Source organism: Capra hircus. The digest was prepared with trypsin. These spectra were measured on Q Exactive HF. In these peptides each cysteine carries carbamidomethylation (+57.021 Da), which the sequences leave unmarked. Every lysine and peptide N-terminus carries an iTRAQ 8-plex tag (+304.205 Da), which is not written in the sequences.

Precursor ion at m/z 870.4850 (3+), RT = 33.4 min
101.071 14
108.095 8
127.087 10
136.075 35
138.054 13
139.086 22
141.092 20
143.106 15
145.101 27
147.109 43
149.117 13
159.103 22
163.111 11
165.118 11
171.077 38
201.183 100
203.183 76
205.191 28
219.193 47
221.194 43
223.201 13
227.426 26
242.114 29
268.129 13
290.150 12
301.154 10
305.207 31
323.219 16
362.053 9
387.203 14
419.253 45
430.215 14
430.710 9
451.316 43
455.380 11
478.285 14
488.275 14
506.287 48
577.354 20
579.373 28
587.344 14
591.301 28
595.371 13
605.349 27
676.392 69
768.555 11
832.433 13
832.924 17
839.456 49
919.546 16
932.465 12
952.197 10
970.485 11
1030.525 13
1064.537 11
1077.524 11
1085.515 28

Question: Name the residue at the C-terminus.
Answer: Lysine, i.e. K.

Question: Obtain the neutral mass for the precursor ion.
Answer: Applying (m/z − 1.00728) × 3 yields 2608.433 Da.

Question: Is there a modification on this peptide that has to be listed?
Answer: No, nothing to report.

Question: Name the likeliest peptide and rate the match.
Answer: NSVAYMDQQTGNLKK, 0.99

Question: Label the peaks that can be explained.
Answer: 101.07 = imm. Q | 136.08 = imm. Y | 419.25 = b1 | 451.32 = y1 | 478.29 = a2 | 488.28 = b2-H2O | 506.29 = b2 | 577.35 = a3 | 587.34 = b3-H2O | 605.35 = b3 | 676.39 = b4 | 839.46 = b5 | 970.49 = b6 | 1085.52 = b7

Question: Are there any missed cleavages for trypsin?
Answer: 1 altogether: after K14.

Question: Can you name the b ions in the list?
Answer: b1, b2, b3, b4, b5, b6 and b7.

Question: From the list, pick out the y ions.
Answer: y1.